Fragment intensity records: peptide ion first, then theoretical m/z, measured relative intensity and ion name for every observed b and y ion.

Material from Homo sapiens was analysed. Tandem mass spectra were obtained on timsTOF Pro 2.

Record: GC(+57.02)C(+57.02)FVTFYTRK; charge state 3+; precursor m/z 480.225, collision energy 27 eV
mz=218.059 int=6 <b2+>
mz=303.214 int=7 <y2+>
mz=357.700 int=12 <y5++>
mz=378.090 int=27 <b3+>
mz=404.262 int=21 <y3+>
mz=408.224 int=15 <y6++>
mz=457.758 int=16 <y7++>
mz=525.158 int=33 <b4+>
mz=531.293 int=21 <y8++>
mz=567.325 int=100 <y4+>
mz=611.308 int=22 <y9++>
mz=624.227 int=8 <b5+>
mz=691.323 int=9 <y10++>
mz=714.393 int=30 <y5+>
mz=725.275 int=11 <b6+>
mz=815.441 int=23 <y6+>
mz=872.343 int=8 <b7+>
mz=914.509 int=30 <y7+>
mz=1061.578 int=8 <y8+>

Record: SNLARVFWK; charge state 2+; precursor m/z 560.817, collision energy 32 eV
mz=202.082 int=100 <b2+>
mz=315.166 int=25 <b3+>
mz=333.192 int=62 <y2+>
mz=542.305 int=16 <b5+>
mz=579.329 int=5 <y4+>
mz=641.373 int=56 <b6+>
mz=735.430 int=63 <y5+>
mz=788.441 int=53 <b7+>
mz=806.467 int=40 <y6+>
mz=919.551 int=35 <y7+>
mz=974.521 int=25 <b8+>

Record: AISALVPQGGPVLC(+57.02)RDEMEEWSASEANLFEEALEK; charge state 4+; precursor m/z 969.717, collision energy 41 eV
mz=456.282 int=85 <b5+>
mz=555.350 int=68 <b6+>
mz=837.483 int=83 <b9+>
mz=865.430 int=28 <y7+>
mz=882.459 int=88 <b17++>
mz=978.514 int=63 <y8+>
mz=991.557 int=100 <b11+>
mz=1092.557 int=52 <y9+>
mz=1163.594 int=77 <y10+>
mz=1292.637 int=30 <y11+>
mz=1379.669 int=59 <y12+>